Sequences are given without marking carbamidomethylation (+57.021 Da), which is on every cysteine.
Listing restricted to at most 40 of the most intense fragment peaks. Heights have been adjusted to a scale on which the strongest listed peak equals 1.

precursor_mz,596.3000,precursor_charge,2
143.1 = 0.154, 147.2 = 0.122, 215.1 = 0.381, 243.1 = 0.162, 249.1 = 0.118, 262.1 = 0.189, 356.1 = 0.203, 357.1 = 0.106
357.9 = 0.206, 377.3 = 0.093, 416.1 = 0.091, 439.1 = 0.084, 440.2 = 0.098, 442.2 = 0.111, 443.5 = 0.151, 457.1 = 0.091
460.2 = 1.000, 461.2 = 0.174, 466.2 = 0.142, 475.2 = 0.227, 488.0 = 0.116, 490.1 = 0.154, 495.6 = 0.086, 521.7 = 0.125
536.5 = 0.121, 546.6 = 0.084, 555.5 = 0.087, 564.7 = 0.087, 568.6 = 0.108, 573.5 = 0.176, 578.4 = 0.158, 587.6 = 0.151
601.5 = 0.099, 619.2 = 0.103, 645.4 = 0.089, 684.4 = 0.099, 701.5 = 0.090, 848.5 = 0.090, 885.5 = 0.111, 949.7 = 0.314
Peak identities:
147.2: y1
262.1: y2
460.2: y4
573.5: y5
701.5: y6
848.5: y7
949.7: y8
475.2: y8^2
243.1: b2
619.2: b5
442.2: y4-H2O
684.4: y6-NH3
215.1: a2
587.6: precursor-H2O^2
461.2: y4 iso1
Likeliest peptide: IETM(ox)QIPTDK [0.99]
Modifications: oxidation on M4
Molecular formula: C50H86N12O19S
Calculated monoisotopic mass: 1190.5853 Da
Precursor mass error: +0.1 ppm
Protein match: Polyribonucleotide nucleotidyltransferase (pnp, A9W8P8)
Position in protein: 556-565
Protein's organism: Methylorubrum extorquens
Precursor neutral mass: 1190.585 Da
Order not fixed by the main ion series: I1-E2, P7-T8

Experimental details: Organism(s): Methylorubrum extorquens PA1. Digest: trypsin. MS/MS on Orbitrap Fusion, fragmentation by HCD. Expect fragment mass errors of up to 0.5 m/z.